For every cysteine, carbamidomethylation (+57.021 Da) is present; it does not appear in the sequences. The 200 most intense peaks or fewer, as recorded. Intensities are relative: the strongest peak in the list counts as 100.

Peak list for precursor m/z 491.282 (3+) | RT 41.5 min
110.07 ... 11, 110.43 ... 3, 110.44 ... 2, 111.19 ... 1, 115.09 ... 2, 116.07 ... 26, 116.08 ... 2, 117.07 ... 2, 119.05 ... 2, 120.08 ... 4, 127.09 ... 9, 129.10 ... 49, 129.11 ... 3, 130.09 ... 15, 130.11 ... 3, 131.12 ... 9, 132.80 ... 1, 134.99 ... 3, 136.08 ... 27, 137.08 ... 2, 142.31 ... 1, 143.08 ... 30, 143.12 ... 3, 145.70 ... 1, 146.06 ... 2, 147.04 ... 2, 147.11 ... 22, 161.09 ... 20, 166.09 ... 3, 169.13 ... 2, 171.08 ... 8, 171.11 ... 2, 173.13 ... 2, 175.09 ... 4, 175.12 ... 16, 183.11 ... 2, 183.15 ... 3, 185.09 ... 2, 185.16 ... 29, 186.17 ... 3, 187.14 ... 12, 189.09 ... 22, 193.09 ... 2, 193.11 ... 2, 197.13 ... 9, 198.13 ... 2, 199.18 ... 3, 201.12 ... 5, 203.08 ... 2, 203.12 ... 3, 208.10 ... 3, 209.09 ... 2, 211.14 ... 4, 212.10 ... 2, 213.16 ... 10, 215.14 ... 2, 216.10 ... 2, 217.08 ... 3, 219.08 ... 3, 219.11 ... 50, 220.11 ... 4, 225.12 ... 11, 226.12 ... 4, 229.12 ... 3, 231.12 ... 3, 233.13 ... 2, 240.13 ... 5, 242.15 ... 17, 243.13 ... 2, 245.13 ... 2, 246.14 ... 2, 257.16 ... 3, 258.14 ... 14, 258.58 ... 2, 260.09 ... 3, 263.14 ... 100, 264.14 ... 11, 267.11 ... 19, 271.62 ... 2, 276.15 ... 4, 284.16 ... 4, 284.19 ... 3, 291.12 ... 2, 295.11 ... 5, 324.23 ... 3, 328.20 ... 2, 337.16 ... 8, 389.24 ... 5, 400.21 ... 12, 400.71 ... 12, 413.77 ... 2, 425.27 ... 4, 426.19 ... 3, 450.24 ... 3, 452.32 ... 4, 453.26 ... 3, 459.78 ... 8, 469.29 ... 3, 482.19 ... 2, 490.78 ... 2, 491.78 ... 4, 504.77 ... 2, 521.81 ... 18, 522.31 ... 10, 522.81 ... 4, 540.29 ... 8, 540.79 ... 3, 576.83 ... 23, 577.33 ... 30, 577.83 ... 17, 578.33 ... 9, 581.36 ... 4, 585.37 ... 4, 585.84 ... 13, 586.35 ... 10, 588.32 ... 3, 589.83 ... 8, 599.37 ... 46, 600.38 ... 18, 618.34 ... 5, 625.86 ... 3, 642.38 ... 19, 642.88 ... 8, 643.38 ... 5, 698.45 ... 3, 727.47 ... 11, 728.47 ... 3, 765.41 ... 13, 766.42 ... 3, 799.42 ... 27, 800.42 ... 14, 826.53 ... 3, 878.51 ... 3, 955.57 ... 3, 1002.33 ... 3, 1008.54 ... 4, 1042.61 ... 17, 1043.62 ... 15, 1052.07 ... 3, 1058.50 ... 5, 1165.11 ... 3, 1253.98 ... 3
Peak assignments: 147.11 (y1 +K) | 276.15 (y2 +E) | 389.24 (y3 +L) | 599.37 (y5 +PI) | 727.47 (y6 +K) | 826.53 (y7 +V) | 413.77 (y7^2+) | 955.57 (y8 +E) | 1042.61 (y9 +S) | 521.81 (y9^2+) | 585.84 (y10^2+ +Q) | 642.38 (y11^2+ +L) | 189.09 (b2 +ST) | 129.10 (y1-18) | 130.09 (y1-17) | 258.14 (y2-18) | 581.36 (y5-18) | 576.83 (y10-18^2+) | 577.33 (y10-17^2+) | 171.08 (b2-18) | 284.16 (b3-18) | 161.09 (a2) | 324.23 (int(PIL)) | 452.32 (int(KPIL)) | 130.11 (y1-18 iso1) | 522.31 (y9^2+ iso1) | 522.81 (y9^2+ iso2) | 577.83 (y10-17^2+ iso1) | 578.33 (y10-17^2+ iso2) | 600.38 (y5 iso1) | 642.88 (y11^2+ iso1) | 643.38 (y11^2+ iso2) | 728.47 (y6 iso1) | 1043.62 (y9 iso1)
Peptide candidates: {"STLQSEVKPILEK": "99%"}
Matched intensity: 38%
Stretches of unproven order: S1-T2, P9-I10

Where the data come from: Origin (species): Homo sapiens. Fragmentation type: HCD.